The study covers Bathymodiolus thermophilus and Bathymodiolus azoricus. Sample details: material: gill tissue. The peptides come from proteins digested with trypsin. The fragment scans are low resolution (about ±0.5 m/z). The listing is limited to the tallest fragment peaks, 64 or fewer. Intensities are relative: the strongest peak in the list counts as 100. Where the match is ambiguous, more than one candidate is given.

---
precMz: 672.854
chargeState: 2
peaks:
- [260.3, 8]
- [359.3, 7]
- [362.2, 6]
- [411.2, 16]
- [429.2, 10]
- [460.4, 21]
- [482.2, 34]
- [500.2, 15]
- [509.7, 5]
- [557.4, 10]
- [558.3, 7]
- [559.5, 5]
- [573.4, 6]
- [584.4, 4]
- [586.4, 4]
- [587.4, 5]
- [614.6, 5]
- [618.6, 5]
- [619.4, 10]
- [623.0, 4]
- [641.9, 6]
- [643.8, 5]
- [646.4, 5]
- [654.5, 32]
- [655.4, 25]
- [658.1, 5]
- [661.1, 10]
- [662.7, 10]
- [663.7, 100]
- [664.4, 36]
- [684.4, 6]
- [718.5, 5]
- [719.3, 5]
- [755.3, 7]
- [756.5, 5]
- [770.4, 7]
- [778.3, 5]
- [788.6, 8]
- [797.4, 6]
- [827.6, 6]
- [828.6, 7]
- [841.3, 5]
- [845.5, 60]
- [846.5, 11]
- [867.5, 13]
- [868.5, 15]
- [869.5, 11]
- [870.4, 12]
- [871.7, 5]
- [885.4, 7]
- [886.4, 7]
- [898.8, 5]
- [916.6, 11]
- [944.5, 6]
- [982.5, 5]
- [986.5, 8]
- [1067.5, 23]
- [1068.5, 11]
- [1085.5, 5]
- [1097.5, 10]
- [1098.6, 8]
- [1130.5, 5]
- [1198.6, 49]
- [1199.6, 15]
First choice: (pyro)-QTDTAGNTLTVIK
Reliability: near certain, 99%
Other candidates: none
Chemical formula: C57H97N15O22 | Calculated mass: 1343.6933 Da
Assignments:
- y2+, 260.3
- y3+, 359.3
- b4-H2O+, 411.2
- b4+, 429.2
- y4+, 460.4
- b5-H2O+, 482.2
- b5+, 500.2
- y5+, 573.4
- prec-H2O++, 663.7
- b8-NH3+, 755.3
- y7+, 788.6
- y8-NH3+, 828.6
- y8+, 845.5
- y8+ isotope, 846.5
- b9-H2O+, 867.5
- b9+, 885.4
- y9+, 916.6
- b10+, 986.5
- b11-H2O+, 1067.5
- b11+, 1085.5
- b12+, 1198.6
- b12+ isotope, 1199.6